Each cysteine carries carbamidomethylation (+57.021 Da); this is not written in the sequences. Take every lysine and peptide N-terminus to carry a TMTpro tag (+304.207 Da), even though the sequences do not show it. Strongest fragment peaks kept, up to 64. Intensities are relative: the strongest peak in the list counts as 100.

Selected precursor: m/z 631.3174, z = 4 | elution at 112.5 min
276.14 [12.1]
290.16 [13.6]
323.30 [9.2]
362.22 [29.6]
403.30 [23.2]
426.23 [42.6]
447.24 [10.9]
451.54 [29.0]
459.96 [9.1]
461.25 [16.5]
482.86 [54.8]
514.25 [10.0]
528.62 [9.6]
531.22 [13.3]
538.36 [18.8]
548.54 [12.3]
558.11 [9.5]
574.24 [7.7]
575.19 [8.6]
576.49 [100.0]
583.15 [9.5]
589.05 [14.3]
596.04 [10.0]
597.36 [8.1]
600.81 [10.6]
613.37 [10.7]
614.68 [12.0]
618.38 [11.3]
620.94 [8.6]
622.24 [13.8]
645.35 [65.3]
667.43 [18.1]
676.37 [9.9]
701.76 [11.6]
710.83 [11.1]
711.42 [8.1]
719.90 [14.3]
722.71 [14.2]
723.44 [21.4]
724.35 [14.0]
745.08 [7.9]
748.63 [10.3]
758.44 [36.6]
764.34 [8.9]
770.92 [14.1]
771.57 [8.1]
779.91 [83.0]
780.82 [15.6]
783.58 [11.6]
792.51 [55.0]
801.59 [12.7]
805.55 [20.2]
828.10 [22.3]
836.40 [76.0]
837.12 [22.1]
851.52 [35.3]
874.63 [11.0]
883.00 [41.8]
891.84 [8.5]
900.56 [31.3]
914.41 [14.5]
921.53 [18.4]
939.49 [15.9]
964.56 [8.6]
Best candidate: AAEFQLNDSASYYLNQLDR
How sure: 0.99
Not ruled out: nothing close
Modified residues: only the fixed ones
Chemical formula: C105[13C]7H169N27[15N]2O37
Monoisotopic mass: 2521.2410 Da
Mass error: -0.2 ppm
Explained intensity: 55%
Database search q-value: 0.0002
Protein: Guanine nucleotide-binding protein G(t) subunit alpha-2 (Gnat2, P50149)
Position in protein: 143-161
Protein's organism: Mus musculus
Precursor neutral mass: 2521.240 Da
Order not fixed by the main ion series: A1-A2, N7-A10, N15-Q16, D18-R19
Interpreted peaks:
ion	m/z
y2	290.16
y3	403.30
y5	645.35
y6	758.44
y7	921.53
y13++	779.91
y14++	836.40
y15++	900.56
b2	447.24
b3	576.49
b4	723.44
b5	851.52
b6	964.56
b6++	482.86
b10++	676.37
b11++	719.90
b12++	801.59
b13++	883.00
b14++	939.49
b12-H2O++	792.51

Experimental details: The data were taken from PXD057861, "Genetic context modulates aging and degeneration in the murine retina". The sample was obtained from Mus musculus. Conditions of this sample: material: retina; mixed conditions: nine mouse strains at 4, 12 and 18 months, both sexes, plus pooled carrier channel. Enzymatic digestion was performed using trypsin. Fragment spectra were generated by CID and measured on Orbitrap Eclipse. Fragment tolerance: 0.5 m/z.